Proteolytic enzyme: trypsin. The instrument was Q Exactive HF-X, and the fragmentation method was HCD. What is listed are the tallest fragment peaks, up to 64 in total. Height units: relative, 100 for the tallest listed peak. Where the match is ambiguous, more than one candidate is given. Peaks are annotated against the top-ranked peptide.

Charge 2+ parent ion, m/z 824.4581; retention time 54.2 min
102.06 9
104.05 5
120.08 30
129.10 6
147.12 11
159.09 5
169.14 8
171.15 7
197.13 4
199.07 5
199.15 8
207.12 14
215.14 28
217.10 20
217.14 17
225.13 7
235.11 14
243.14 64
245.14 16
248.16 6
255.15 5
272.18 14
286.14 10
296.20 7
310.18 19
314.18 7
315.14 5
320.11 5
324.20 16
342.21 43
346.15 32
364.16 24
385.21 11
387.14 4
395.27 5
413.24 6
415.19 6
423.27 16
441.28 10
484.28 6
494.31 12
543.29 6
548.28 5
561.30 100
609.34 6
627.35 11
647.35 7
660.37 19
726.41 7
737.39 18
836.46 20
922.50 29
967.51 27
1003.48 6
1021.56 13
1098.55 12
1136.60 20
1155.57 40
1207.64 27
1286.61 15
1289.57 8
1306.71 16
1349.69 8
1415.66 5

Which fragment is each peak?
  102.06 a1+
  129.10 y1-H2O+
  147.12 y1+
  169.14 internal VP-CO
  171.15 internal VV-CO
  197.13 internal VP
  199.15 internal VV
  215.14 a2+
  225.13 b2-H2O+
  243.14 b2+
  248.16 y2+
  286.14 internal VAD
  314.18 internal DVV
  324.20 b3-H2O+
  342.21 b3+
  385.21 internal VVAD
  415.19 internal PSET
  423.27 b4-H2O+
  441.28 b4+
  494.31 b5-H2O+
  543.29 y5-H2O+
  561.30 y5+
  609.34 b6-H2O+
  627.35 b6+
  660.37 y6+
  726.41 b7+
  922.50 y8+
  1136.60 y10+
  1207.64 y11+
  1306.71 y12+

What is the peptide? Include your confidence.
ELVVADVVYVPSETK [99%]
Probably mixed in: FSEMGMMVNEAIYK [z=2] - b2+ 235.11, y2+ 310.18, b3+ 364.16, y6+ 737.39, y7+ 836.46, y8+ 967.51, y9+ 1098.55, y10+ 1155.57, y11+ 1286.61, y12+ 1415.66